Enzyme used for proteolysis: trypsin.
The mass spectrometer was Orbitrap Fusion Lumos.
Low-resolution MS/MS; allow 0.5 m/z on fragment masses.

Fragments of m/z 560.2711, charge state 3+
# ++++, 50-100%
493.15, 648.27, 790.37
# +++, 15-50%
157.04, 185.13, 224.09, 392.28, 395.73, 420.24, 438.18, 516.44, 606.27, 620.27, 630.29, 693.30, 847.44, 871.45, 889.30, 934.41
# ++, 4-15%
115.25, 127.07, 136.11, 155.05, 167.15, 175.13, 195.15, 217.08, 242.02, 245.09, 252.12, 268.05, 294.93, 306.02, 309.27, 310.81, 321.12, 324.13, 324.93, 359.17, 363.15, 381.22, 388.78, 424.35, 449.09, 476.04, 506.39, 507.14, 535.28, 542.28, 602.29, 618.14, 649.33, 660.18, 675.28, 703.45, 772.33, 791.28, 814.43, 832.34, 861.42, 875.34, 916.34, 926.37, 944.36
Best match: EGHGGPLPSGPSLTGC[Carbamidomethyl]R (prob. 99%)
Modified residues: carbamidomethylation on C16
Chemical formula: C69H111N23O24S
Precursor mass error: +1.3 ppm
Intensity explained: 68%
Bonds covered: 13 of 16
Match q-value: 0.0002
Neutral mass: 1677.791 Da
Order not fixed by the main ion series: E1-H3, G15-C16
Fragment ions:
175.13 → y1+
392.28 → y3+
493.15 → y4+
606.27 → y5+
693.30 → y6+
790.37 → y7+
395.73 → y7++
847.44 → y8+
424.35 → y8++
934.41 → y9+
516.44 → y10++
324.13 → b3+
381.22 → b4+
438.18 → b5+
535.28 → b6+
268.05 → b6++
648.27 → b7+
324.93 → b7++
832.34 → b9+
889.30 → b10+
157.04 → y1-H2O+
675.28 → y6-H2O+
772.33 → y7-H2O+
306.02 → b3-H2O+
363.15 → b4-H2O+
630.29 → b7-H2O+
620.27 → a7+
649.33 → b7+ M+1
791.28 → y7+ M+1